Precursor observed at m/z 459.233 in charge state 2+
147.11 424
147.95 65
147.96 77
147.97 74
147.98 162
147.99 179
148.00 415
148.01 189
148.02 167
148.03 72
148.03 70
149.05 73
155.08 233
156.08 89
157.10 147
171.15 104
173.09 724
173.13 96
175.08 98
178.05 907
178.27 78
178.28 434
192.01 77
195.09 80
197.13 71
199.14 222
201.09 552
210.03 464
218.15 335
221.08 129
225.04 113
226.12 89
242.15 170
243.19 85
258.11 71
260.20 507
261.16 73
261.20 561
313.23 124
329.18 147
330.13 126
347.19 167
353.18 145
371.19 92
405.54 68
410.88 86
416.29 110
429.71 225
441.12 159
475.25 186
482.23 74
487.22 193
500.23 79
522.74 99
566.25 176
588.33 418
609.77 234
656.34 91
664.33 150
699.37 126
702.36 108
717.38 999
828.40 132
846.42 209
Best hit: AEELQEAK - high, 99%
Theoretical neutral mass: 916.4502 Da | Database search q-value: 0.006 | Taxon: Homo sapiens | Stretches of unproven order: none
Explained peaks: y1 147.11, y2 218.15, y3 347.19, y4 475.25, y5 588.33, y6 717.38, y7 846.42, b2 201.09, b3 330.13, y3-18 329.18, y6-18 699.37, y7-18 828.40, a2 173.09, int. ELQ-18 353.18, int. ELQ 371.19, int. EELQ 500.23

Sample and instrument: Species in the dataset: Homo sapiens and Mus musculus. Recorded for this sample: genotype: JMJD5 catalytically dead mutant. Digestion enzyme: trypsin. The fragmentation method was HCD, and the measurements were made on Orbitrap Fusion Lumos.